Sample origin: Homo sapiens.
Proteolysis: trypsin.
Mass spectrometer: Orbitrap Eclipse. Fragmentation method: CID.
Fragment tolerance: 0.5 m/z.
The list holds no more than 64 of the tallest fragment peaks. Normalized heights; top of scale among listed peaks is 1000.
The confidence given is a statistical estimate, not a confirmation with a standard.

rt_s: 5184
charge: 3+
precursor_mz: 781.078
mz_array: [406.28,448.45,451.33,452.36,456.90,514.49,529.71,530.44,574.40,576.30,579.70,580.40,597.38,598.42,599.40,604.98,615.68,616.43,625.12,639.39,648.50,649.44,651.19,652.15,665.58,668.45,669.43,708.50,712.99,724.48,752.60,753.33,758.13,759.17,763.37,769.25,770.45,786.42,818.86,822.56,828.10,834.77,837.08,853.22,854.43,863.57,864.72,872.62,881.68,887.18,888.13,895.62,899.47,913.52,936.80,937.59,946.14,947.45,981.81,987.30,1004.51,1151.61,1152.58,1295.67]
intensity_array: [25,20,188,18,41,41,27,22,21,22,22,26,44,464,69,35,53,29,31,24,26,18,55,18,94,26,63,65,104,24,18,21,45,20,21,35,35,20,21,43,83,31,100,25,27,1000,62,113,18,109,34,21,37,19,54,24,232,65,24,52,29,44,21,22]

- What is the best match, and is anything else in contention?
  {"[TMTpro]-TPDTDLGFGSFETAFK[TMTpro]": "99%"}

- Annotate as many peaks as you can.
  b1	406.28
y1	451.33
y1 isotope	452.36
b8++	576.30
y2-H2O	580.40
y2	598.42
y2 isotope	599.40
b11-H2O++	712.99
y4	770.45
b12++	786.42
b13-H2O++	828.10
b13++	837.08
b14-H2O++	863.57
b14++	872.62
y5	899.47
b15++	946.14
b6	947.45
b7	1004.51
b8	1151.61
b8 isotope	1152.58
b10	1295.67

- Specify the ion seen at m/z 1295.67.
  m/z: 1295.67 | Ion: b10 | Description: the first 10 residues (TPDTDLGFGS), charge 1+

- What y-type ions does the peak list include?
  y1, y2, y4 and y5.

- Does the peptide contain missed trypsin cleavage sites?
  No missed sites.

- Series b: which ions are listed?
  b1, b6, b7, b8, b10, b12, b13, b14 and b15.